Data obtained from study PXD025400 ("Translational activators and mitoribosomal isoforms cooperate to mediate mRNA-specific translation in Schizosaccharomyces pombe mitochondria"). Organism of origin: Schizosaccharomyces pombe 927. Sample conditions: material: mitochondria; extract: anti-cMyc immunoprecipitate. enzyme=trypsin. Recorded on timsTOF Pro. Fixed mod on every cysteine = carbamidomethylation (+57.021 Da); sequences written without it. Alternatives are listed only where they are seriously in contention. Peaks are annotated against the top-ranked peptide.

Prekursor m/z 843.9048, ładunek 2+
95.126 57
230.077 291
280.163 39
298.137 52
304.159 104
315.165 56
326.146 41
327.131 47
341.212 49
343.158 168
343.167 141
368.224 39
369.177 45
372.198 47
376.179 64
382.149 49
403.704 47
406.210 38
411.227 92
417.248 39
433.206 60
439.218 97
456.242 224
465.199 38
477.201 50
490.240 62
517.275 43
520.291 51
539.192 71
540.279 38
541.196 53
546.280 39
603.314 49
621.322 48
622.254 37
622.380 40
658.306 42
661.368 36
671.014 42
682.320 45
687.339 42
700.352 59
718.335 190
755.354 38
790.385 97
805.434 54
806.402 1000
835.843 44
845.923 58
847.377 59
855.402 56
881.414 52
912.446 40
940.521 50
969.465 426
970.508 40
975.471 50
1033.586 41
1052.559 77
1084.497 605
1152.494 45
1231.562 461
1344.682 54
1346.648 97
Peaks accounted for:
ion	m/z
y6	806.402
y8	1084.497
y9	1231.562
y7	969.465
b2	230.077
b4	456.242
b6	718.335
b3	343.158
y2	304.159
b4-NH3	439.218
y3	433.206
a3	315.165
b7	881.414
b5	603.314
y6^2	403.704
y4	546.280
First choice: DNILFDYPYIEER
How sure: confident, 99%
Mods: none
Chemical formula: C78H111N17O25
Monoisotopic mass: 1685.7937 Da
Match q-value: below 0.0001
Precursor neutral mass: 1685.795 Da